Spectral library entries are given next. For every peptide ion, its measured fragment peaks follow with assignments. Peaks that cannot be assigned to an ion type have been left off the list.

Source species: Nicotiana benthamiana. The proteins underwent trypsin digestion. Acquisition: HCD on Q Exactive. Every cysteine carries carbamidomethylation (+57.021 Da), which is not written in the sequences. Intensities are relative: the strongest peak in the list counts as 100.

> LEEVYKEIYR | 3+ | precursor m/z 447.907
175.119 <27.4> y1
201.124 <29.9> int. EV-CO
215.139 <55.6> a2
229.118 <11.7> int. EV
231.097 <15.5> int. EE-CO
241.081 <10.9> int. EE-H2O
243.133 <26.0> b2
259.092 <34.8> int. EE
292.165 <19.3> int. YK
321.154 <7.1> y2-NH3
338.182 <22.5> y2
340.150 <8.4> int. EEV-H2O
354.706 <16.4> y5++
358.161 <13.0> int. EEV
372.176 <7.9> b3
436.236 <28.5> y6++
451.266 <33.2> y3
485.771 <15.3> y7++
541.287 <30.1> y8-H2O++
550.292 <24.1> y8++
562.295 <6.8> y4-H2O
580.308 <98.5> y4
605.807 <40.3> y9-H2O++
614.814 <33.1> y9++
708.403 <88.6> y5
854.438 <5.5> y6-NH3
871.466 <100.0> y6
970.533 <23.9> y7
Chance of being right: 99%

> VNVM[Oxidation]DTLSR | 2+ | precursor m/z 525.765
175.119 <96.8> y1
186.123 <44.9> a2
214.118 <100.0> b2
476.285 <25.8> y4
591.308 <59.6> y5
674.346 <62.4> y6-CH4SO
738.343 <74.6> y6
773.413 <59.6> y7-CH4SO
837.410 <46.7> y7
Chance of being right: 99%

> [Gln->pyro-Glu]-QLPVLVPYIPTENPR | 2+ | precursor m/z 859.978
175.119 <2.5> y1
197.128 <4.8> a2
211.144 <1.7> int. LP
233.129 <1.7> int. PY-CO
261.122 <3.0> int. PY
310.212 <5.2> int. LPV
322.176 <9.7> b3
386.213 <2.3> y3
393.249 <14.5> a4
421.244 <45.3> b4
506.329 <5.0> a5
534.329 <22.5> b5
633.398 <3.1> b6
713.356 <12.3> y6
826.443 <2.1> y7
1086.556 <100.0> y9
1185.626 <6.1> y10
1298.696 <2.2> y11
Chance of being right: 99%

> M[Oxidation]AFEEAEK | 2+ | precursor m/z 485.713
191.085 <77.6> a2
219.080 <26.4> b2
258.145 <21.1> y2-H2O
276.154 <22.7> y2
347.195 <25.0> y3
453.714 <100.0> precursor-CH4SO++
458.222 <14.9> y4-H2O
476.235 <43.7> y4
477.198 <19.4> precursor-NH3++
587.269 <23.3> y5-H2O
605.277 <53.4> y5
752.347 <93.3> y6
823.383 <46.3> y7
Chance of being right: 99%

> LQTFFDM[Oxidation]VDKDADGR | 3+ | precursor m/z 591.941
175.119 <18.6> y1
221.128 <41.3> int. TF-CO
225.123 <29.4> b2-NH3
232.140 <100.0> y2
242.150 <63.9> b2
249.123 <23.7> int. TF
418.202 <23.4> y4
511.731 <18.7> y9++
533.232 <26.3> y5
569.243 <28.3> y10++
610.781 <34.7> y11-CH4SO++
642.779 <55.6> y11++
661.328 <24.8> y6
716.315 <31.9> y12++
734.838 <61.9> y13-CH4SO++
766.838 <84.4> y13++
776.353 <48.4> y7
822.349 <17.7> y14-NH3++
875.425 <27.0> y8
1073.483 <18.2> y10-CH4SO
Chance of being right: 99%